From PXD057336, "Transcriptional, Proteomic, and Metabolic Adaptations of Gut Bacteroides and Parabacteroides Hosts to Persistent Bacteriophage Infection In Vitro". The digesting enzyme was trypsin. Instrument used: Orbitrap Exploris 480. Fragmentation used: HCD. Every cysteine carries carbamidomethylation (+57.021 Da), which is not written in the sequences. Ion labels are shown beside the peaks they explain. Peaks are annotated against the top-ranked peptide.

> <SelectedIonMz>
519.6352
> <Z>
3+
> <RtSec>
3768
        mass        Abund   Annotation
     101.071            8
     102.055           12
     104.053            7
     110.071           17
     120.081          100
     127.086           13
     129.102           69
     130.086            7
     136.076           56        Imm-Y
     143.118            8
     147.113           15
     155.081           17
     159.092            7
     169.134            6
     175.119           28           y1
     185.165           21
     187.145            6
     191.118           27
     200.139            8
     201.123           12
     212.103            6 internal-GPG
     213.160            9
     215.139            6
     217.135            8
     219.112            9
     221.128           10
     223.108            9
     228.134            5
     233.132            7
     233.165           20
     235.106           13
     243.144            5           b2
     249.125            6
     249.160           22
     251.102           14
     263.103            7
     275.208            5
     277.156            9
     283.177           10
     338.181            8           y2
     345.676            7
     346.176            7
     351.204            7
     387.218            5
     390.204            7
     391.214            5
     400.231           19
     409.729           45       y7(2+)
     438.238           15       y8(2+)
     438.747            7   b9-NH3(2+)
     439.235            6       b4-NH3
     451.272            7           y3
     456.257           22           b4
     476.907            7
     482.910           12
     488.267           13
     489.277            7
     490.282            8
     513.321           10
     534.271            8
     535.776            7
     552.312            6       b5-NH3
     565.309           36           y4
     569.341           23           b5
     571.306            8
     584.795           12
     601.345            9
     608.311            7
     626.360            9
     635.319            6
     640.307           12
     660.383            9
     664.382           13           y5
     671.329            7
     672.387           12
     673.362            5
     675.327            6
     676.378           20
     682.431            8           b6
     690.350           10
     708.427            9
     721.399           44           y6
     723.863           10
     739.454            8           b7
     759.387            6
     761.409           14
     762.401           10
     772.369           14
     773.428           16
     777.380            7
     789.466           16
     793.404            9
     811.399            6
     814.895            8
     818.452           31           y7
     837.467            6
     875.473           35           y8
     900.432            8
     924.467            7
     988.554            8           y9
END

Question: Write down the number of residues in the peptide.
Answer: The peptide has 14 residues.

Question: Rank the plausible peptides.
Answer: NKNVLLGPGVNIYR
Match confidence: 0.99

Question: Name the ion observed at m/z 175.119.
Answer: Peak at m/z 175.119, assigned y1: the last residue (R), charge 1+.